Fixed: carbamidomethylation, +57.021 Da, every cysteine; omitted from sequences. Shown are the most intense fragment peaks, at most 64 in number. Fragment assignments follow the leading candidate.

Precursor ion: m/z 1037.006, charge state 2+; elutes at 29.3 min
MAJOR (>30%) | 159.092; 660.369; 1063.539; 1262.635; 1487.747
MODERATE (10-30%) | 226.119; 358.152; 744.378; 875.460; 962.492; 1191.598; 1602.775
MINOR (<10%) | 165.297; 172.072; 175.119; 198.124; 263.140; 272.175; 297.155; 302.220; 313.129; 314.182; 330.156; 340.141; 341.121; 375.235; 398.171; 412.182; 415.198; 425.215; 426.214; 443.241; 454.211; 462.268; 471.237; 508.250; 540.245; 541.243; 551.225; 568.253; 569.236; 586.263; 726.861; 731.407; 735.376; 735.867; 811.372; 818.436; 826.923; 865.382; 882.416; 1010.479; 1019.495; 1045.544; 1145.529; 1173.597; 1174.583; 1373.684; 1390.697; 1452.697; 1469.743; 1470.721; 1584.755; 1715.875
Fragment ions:
175.119	y1
375.235	y3
462.268	y4
660.369	y6
731.407	y7
818.436	y8
875.460	y9
962.492	y10
1063.539	y11
1191.598	y12
1262.635	y13
1390.697	y14
1487.747	y15
744.378	y15^2
1602.775	y16
172.072	b2
358.152	b3
471.237	b4
586.263	b5
811.372	b7
882.416	b8
1010.479	b9
1173.597	y12-H2O
1469.743	y15-H2O
1470.721	y15-NH3
735.376	y15-H2O^2
735.867	y15-NH3^2
1584.755	y16-H2O
340.141	b3-H2O
341.121	b3-NH3
454.211	b4-NH3
568.253	b5-H2O
569.236	b5-NH3
865.382	b8-NH3
330.156	a3
443.241	a4
198.124	PQ-CO internal
226.119	PQ internal
297.155	PQA internal
412.182	DPQA internal
415.198	WLD internal
425.215	PQAQ internal
159.092	imm. W
Sequences that fit:
- GNWLDPQAQTSGSAPTSSLR (99%)
Modifications: none; Formula: C87H137N27O32; Calculated monoisotopic mass: 2071.9923 Da; Explained intensity: 89%; Bonds covered: 16 of 19; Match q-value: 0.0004; Order taken from the database: G1-N2, P15-T16, S18-L19

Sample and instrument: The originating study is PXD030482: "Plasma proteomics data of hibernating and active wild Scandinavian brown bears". The sample was sourced from Ursus arctos arctos. The enzyme used for digestion was trypsin. For these measurements the instrument was Q Exactive HF and fragmentation was done by HCD.